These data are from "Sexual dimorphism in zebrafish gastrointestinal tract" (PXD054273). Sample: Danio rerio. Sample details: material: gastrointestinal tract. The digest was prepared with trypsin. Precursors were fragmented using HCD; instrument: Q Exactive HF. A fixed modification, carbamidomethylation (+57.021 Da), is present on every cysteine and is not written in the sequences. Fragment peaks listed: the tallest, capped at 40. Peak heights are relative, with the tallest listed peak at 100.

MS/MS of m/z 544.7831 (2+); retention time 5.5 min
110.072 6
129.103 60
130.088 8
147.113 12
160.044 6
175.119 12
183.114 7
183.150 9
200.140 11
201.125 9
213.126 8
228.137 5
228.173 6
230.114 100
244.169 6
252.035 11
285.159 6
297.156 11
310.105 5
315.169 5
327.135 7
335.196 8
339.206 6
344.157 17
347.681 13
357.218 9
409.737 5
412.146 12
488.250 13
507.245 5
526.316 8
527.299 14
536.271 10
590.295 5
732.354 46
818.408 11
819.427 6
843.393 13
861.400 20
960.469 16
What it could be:
* KVEPQGDTSK - confident, 99%
Modified residues: none; Molecular formula: C45H77N13O18; Cleavages seen: 6 of 9; Protein: Cadherin-1 (cdh1, Q90Z37); Position in protein: 613-622; Taxon: Danio rerio; Residues whose order the peaks leave open: P4-Q5, G6-D7, T8-S9
Assignments: [(147.113, "y1"), (335.196, "y3"), (507.245, "y5"), (732.354, "y7"), (861.400, "y8"), (960.469, "y9"), (228.173, "b2"), (357.218, "b3"), (129.103, "y1-H2O"), (130.088, "y1-NH3"), (843.393, "y8-H2O"), (339.206, "b3-H2O"), (536.271, "parent-NH3(2+)")]